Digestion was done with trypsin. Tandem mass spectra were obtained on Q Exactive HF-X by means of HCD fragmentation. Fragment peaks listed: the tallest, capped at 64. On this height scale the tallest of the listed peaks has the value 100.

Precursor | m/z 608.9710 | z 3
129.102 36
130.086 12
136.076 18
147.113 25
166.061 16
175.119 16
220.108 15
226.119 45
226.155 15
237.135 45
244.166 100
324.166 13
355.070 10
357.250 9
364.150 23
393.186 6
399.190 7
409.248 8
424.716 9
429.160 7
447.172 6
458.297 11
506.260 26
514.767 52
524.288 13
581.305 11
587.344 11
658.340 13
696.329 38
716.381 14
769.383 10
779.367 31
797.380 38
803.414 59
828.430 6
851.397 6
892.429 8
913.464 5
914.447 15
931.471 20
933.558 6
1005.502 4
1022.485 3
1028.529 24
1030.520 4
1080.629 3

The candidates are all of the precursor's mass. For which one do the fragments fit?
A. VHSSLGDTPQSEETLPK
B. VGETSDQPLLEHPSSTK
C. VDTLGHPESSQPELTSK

A, VHSSLGDTPQSEETLPK.

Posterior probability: 0.99
Fragment ions: 129.102 [y1-18] | 130.086 [y1-17] | 147.113 [y1] | 226.119 [PQ internal] | 226.155 [y2-18] | 237.135 [b2] | 244.166 [y2] | 324.166 [b3] | 357.250 [y3] | 393.186 [b4-18] | 399.190 [b8^2+] | 447.172 [SEET internal] | 458.297 [y4] | 514.767 [y9^2+] | 524.288 [b5] | 581.305 [b6] | 587.344 [y5] | 696.329 [b7] | 716.381 [y6] | 769.383 [a8] | 779.367 [b8-18] | 797.380 [b8] | 803.414 [y7] | 913.464 [y8-18] | 914.447 [y8-17] | 931.471 [y8] | 1022.485 [b10] | 1028.529 [y9]